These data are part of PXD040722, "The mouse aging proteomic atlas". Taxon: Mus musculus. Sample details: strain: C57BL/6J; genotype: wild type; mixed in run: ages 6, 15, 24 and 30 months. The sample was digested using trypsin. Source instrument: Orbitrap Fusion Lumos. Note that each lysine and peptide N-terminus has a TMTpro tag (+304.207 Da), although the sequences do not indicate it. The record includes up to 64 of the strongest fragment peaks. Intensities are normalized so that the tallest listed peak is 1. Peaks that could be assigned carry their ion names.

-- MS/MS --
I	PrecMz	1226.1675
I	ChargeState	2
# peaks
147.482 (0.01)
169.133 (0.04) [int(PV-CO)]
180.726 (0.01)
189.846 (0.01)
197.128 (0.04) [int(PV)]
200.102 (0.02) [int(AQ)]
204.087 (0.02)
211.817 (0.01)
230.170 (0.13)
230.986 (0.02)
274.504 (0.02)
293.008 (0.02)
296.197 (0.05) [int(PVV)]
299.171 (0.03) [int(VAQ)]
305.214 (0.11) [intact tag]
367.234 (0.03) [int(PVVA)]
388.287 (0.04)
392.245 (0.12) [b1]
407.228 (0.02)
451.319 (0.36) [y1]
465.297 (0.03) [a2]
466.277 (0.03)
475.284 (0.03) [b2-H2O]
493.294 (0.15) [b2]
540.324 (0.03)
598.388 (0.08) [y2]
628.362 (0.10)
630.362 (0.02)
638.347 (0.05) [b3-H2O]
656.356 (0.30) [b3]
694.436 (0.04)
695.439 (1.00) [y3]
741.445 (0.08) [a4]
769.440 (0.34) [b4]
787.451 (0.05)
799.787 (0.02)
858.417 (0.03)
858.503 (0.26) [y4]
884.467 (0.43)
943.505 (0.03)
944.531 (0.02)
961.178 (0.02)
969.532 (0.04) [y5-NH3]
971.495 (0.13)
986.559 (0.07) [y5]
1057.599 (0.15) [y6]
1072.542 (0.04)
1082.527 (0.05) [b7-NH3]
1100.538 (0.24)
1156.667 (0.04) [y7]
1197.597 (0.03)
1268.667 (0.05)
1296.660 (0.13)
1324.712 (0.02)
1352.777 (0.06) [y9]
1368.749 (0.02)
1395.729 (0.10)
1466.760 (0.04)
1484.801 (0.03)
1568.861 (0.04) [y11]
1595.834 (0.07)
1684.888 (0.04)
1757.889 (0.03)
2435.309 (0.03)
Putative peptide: STYLNSEPVVAQYPFK
Match confidence: highly likely
Modified residues: only the fixed ones | Formula: C102[13C]14H177N21[15N]4O32 | Precursor error: -5.6 ppm | Cleavages seen: 13 of 15 | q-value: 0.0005 | Protein: Titin (Ttn, A2ASS6) | Residues: 24113-24128 | Protein's organism: Mus musculus